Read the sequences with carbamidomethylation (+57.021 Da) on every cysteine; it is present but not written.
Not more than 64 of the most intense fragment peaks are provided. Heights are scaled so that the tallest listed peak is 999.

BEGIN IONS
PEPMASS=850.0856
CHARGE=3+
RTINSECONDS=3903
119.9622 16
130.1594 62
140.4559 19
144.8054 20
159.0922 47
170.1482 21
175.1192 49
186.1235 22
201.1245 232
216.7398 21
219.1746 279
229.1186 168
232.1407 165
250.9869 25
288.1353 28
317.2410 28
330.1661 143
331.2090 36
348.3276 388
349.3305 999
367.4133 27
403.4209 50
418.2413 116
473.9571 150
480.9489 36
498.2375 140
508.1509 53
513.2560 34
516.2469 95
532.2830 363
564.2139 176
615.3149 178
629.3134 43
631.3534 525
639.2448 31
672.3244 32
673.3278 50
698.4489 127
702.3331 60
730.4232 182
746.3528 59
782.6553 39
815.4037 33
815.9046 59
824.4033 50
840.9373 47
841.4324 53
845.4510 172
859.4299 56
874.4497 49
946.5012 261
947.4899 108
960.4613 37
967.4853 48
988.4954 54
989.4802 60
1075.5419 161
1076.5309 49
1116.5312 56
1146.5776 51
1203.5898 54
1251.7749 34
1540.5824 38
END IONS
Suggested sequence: (carb)-N(deam)KDITWVMLEAGAETDVVNSVGR - fair or (carb)-NKDITWVMLEAGAETDVVNSVGR as its M+1 isotope - speculative
The extra dalton could be deamidation or an isotope peak.
Source protein: Ankyrin repeat and MYND domain-containing protein 2 (ANKMY2, Q8IV38)
Neutral mass: 2547.235 Da
Assigned peaks (top candidate):
y6 631.3534
y5 532.2830
y9 946.5012
y7 730.4232
y8 845.4510
y2 232.1407
y10 1075.5419
int DIT 330.1661
y4 418.2413
int DITW 516.2469
y14^2 702.3331
y16-18^2 isotope 815.9046
y12 1203.5898
y11 1146.5776
b11^2 673.3278
y16^2 824.4033
y1 175.1192
W immonium 159.0922
y13-17^2 629.3134
y3 331.2090
y16-18^2 815.4037

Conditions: Material from Homo sapiens was analysed. Fragmentation technique: HCD.